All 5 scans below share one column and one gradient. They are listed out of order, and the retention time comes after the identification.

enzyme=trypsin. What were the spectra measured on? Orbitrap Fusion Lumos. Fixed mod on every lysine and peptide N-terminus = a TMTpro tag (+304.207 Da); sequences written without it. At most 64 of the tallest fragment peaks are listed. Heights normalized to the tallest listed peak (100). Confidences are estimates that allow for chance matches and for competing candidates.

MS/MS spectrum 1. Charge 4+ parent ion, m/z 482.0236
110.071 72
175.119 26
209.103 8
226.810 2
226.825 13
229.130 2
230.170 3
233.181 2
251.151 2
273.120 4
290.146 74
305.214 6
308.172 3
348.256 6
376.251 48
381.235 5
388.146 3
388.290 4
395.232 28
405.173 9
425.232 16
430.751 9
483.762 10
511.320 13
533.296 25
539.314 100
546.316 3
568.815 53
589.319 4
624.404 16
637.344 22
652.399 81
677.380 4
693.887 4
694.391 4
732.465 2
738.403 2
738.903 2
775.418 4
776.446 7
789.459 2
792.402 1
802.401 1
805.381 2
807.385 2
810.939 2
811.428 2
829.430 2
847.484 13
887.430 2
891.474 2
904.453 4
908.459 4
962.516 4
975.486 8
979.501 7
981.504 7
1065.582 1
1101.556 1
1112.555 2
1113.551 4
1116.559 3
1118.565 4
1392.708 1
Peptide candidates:
#1 AYIHAVEKN[Deamidated]DR (99%)
Fragment assignments: b2+ = 539.31, b3+ = 652.40, y2+ = 290.15, imm(H) = 110.07, y7++ = 568.82, b1+ = 376.25, b4++ = 395.23, y1+ = 175.12, y6++ = 533.30, y8++ = 637.34, y8+++ = 425.23, a3+ = 624.40, a2+ = 511.32, y5++ = 483.76, y3+ = 405.17, b5++ = 430.75, internal HA = 209.10, internal VEKN[Deamidated] = 776.45, a1+ = 348.26, tag ion = 305.21, y9++ isotope = 694.39, y2-NH3+ = 273.12, y9++ = 693.89, y10++ = 775.42, internal EKN[Deamidated] = 677.38, y3-NH3+ = 388.15, internal HAV = 308.17, internal IH = 251.15, b4+ = 789.46, internal EKN[Deamidated]D = 792.40, y6+ = 1065.58
Recorded at 47.3 min

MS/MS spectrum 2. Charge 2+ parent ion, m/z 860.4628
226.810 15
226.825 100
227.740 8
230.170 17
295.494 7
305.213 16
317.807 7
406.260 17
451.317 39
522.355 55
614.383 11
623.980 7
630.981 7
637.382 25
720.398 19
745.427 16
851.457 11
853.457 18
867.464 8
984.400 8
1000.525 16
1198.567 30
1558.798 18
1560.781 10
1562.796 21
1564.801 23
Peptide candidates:
#1 TWQFSEN[Deamidated]AK (99%)
Fragment assignments: y2+ = 522.36, y1+ = 451.32, b7+ = 1198.57, y3+ = 637.38, b3+ = 720.40, y5+ = 853.46, b1+ = 406.26, tag ion = 305.21, y6+ = 1000.53, precursor-H2O++ = 851.46, b4+ = 867.46
Recorded at 64.2 min

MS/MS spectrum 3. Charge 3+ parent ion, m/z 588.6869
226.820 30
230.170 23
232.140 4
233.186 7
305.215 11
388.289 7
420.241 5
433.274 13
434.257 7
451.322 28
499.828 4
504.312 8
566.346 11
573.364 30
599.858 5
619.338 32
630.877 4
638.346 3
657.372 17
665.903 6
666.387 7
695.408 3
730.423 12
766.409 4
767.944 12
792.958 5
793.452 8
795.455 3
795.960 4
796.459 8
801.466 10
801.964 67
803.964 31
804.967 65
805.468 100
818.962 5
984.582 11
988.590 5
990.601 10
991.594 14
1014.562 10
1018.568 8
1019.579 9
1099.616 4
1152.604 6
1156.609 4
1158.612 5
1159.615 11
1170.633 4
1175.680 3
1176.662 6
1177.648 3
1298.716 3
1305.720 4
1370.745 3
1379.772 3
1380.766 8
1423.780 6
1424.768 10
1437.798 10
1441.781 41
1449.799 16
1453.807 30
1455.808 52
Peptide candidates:
#1 QAN[Deamidated]FKDK (99%)
Fragment assignments: b3+ = 619.34, y4++ = 573.36, y1+ = 451.32, b6++ = 657.37, b1+ = 433.27, y2+ = 566.35, tag ion = 305.22, b2+ = 504.31, b5++ = 599.86, y5++ = 630.88, b4+ = 766.41, y3++ = 499.83
Recorded at 48.0 min

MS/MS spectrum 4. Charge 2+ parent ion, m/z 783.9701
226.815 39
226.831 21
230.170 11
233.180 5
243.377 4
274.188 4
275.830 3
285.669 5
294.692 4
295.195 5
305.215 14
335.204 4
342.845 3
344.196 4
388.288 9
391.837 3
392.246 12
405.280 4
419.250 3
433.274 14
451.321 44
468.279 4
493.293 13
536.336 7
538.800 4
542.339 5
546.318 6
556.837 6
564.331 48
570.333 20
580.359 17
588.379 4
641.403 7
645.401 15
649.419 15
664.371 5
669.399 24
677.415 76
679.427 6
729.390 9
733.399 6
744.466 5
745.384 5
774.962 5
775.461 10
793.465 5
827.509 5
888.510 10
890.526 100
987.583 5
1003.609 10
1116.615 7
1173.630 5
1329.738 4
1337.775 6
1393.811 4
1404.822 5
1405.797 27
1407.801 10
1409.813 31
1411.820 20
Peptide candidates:
#1 STALPNVQ[Deamidated]K (99%)
Fragment assignments: y5+ = 890.53, b4+ = 677.42, b3+ = 564.33, y1+ = 451.32, y2+ = 580.36, a4+ = 649.42, tag ion = 305.22, b2+ = 493.29, b1+ = 392.25, precursor-NH3++ = 775.46, y6+ = 1003.61, b6+ = 888.51, b8+ = 1116.62, a3+ = 536.34, y3+ = 679.43, b3-H2O+ = 546.32, y4+ = 793.47, precursor-H2O++ = 774.96, b7+ = 987.58
Recorded at 56.3 min

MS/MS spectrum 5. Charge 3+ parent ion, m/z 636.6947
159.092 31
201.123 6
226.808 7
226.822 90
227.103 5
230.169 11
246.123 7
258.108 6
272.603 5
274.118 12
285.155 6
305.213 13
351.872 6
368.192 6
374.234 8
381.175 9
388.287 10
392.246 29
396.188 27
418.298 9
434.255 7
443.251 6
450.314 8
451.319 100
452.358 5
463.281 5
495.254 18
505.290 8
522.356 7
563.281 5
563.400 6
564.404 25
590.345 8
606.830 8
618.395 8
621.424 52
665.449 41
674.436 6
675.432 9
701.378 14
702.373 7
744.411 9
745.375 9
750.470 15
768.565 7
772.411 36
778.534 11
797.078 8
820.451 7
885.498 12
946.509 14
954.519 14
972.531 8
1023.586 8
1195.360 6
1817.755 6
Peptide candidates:
#1 SPPN[Deamidated]AISWEGLK (95%)
Fragment assignments: y1+ = 451.32, y3+ = 621.42, b5+ = 772.41, imm(W) = 159.09, b1+ = 392.25, y2+ = 564.40, y4+ = 750.47, b4+ = 701.38, b7-H2O+ = 954.52, tag ion = 305.21, b6+ = 885.50, internal SW = 274.12, internal PPN[Deamidated]A = 381.18, b7+ = 972.53, y6+ = 1023.59, internal SW-CO = 246.12, internal IS = 201.12
Recorded at 74.8 min